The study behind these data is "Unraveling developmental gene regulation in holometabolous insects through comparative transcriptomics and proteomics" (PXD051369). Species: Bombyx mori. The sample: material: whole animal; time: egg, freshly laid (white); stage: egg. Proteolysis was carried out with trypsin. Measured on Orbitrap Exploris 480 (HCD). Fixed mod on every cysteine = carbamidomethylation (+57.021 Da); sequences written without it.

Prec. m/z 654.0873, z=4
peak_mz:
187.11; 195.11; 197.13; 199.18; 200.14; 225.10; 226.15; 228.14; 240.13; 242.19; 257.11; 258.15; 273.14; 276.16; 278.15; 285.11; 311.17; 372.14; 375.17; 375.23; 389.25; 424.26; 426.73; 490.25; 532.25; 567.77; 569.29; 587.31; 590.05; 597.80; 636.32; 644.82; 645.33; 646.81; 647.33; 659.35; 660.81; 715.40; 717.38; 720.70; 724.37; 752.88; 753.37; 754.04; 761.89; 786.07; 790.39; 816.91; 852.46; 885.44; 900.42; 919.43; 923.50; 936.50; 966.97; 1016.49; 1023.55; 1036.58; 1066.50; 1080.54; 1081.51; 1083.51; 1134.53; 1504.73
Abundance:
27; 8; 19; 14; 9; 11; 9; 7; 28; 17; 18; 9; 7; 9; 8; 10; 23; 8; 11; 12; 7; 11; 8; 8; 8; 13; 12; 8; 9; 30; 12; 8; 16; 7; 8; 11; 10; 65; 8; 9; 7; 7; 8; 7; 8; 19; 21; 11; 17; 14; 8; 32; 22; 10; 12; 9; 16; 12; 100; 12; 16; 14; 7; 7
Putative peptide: VSAPVNLYHSHDAWLAHPKDVEK, probability 99%
Modified residues: none
Molecular formula: C119H177N33O34
Cleavages seen: 13 of 22
Protein's organism: Bombyx mori
Precursor neutral mass: 2612.320 Da
Order not fixed by the main ion series: V1-S2, P4-V5, N6-L7, S10-W14, P18-K19, E22-K23
Ions assigned: 187.11 b2; 240.13 b3-H2O; 258.15 b3; 276.16 y2; 311.17 internal PVN; 375.23 y3; 424.26 internal PVNL; 426.73 y7++; 490.25 y4; 569.29 internal PKDVE; 715.40 y6; 720.70 y18+++; 786.07 y20+++; 816.91 y14++; 852.46 y7; 885.44 y15++; 923.50 y8; 966.97 y16++; 1036.58 y9; 1080.54 y18++